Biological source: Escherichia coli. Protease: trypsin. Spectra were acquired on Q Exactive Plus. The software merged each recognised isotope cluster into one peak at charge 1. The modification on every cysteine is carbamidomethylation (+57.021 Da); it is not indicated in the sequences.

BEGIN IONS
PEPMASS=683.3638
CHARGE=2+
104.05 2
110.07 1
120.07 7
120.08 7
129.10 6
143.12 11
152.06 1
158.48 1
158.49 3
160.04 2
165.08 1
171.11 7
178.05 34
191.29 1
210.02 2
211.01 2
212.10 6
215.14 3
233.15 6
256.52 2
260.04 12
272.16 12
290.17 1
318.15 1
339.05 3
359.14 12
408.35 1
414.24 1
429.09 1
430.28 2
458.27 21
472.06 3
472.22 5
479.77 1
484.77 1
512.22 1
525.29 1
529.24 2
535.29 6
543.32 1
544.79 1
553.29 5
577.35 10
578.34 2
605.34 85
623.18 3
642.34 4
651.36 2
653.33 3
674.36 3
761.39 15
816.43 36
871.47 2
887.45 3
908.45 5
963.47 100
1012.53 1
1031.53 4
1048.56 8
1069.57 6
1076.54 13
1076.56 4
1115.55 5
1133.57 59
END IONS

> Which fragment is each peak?
120.07 -> y1 +T, 233.15 -> y2 +L, 290.17 -> y3 +G, 761.39 -> y7, 908.45 -> y8 +F, 458.27 -> b4, 605.34 -> b5 +F, 816.43 -> b7 +PN, 963.47 -> b8 +M[+15.9949], 1076.56 -> b9 +I, 1133.57 -> b10 +G, 215.14 -> y2-H2O, 272.16 -> y3-H2O, 1069.57 -> b10-CH4SO, 430.28 -> a4, 577.35 -> a5, 1048.56 -> a9, 651.36 -> precursor-CH4SO++, 674.36 -> precursor-H2O++, 143.12 -> int(IG-CO), 171.11 -> int(IG), 212.10 -> int(PN), 318.15 -> int(M[+15.9949]IG), 359.14 -> int(PNM[+15.9949]), 472.22 -> int(PNM[+15.9949]I), 529.24 -> int(PNM[+15.9949]IG), 104.05 -> imm(M), 120.08 -> imm(F)

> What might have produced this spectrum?
#1 RSTIFPNM[+15.9949]IGLT (confidence 0.99)

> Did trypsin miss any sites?
1, on the C-terminal side of R1.